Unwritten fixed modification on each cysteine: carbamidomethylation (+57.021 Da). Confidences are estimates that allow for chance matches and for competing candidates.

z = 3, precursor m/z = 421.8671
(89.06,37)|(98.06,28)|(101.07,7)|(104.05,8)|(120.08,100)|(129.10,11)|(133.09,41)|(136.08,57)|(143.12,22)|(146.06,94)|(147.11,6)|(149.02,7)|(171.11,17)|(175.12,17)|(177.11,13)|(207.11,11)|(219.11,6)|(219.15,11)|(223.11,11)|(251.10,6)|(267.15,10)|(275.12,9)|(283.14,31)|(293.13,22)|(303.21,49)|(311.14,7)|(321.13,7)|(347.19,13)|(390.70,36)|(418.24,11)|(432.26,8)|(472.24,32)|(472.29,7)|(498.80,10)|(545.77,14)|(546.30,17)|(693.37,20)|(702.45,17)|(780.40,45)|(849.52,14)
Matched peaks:
| m/z | ion |
|---|---|
| 175.12 | y1 |
| 303.21 | y2 |
| 418.24 | y3 |
| 546.30 | y4 |
| 693.37 | y5 |
| 347.19 | y5^2+ |
| 780.40 | y6 |
| 390.70 | y6^2+ |
| 472.24 | y7^2+ |
| 545.77 | y8^2+ |
| 321.13 | b2 |
| 146.06 | a1 |
| 293.13 | a2 |
| 223.11 | int(YS-28) |
| 251.10 | int(YS) |
| 283.14 | int(FY-28) |
| 311.14 | int(FY) |
| 101.07 | Q immonium |
| 104.05 | M immonium |
| 120.08 | F immonium |
| 136.08 | Y immonium |
ID: (ac)-MFYSFQDKR [0.99]
Molecular formula: C58H82N14O16S
Error: +3.2 ppm
Intensity explained: 68%
Bonds covered: 8 of 8
Protein match: Serine/threonine-protein kinase 38-like (STK38L, Q9Y2H1)
Residues: 153-161
Species: Homo sapiens
Measured neutral mass: 1262.579 Da
Order not shown by the fragments: none

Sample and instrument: Source organism: Homo sapiens. The sample: strain: A549; material: cells; treatment: TNF-alpha; extract: FLAG-TNF receptor complex pull-down, in-gel digestion; method: SILAC labelling; fraction: 6. The protein sample was treated with trypsin for digestion. Method used for fragmentation: HCD.